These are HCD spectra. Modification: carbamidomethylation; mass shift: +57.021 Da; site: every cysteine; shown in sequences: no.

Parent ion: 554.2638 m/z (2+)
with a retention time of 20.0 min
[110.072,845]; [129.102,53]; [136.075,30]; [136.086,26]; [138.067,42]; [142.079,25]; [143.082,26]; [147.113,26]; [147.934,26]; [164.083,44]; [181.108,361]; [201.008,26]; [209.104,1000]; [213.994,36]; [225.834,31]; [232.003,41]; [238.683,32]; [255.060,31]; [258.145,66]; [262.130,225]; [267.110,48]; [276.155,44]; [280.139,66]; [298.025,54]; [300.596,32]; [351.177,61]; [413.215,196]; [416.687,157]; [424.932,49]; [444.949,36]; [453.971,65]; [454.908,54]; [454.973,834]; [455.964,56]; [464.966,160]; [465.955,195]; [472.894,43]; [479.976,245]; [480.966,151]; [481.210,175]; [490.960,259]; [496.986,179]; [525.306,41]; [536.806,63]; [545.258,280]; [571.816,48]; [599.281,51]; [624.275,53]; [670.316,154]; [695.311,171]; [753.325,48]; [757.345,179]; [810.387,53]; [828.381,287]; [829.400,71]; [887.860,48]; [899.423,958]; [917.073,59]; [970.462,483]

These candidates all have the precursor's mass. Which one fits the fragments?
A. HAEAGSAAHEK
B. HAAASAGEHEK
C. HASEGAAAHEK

(B)

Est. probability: 99%
Explained peaks: 110.072: immonium H, 129.102: y1-H2O, 143.082: AA internal, 147.113: y1, 181.108: a2, 209.104: b2, 258.145: y2-H2O, 262.130: b3-H2O, 267.110: EH internal, 276.155: y2, 280.139: b3, 351.177: b4, 413.215: y3, 416.687: b9^2+, 481.210: b10^2+, 545.258: precursor-H2O^2+, 599.281: y5, 670.316: y6, 695.311: b8, 757.345: y7, 828.381: y8, 899.423: y9, 970.462: y10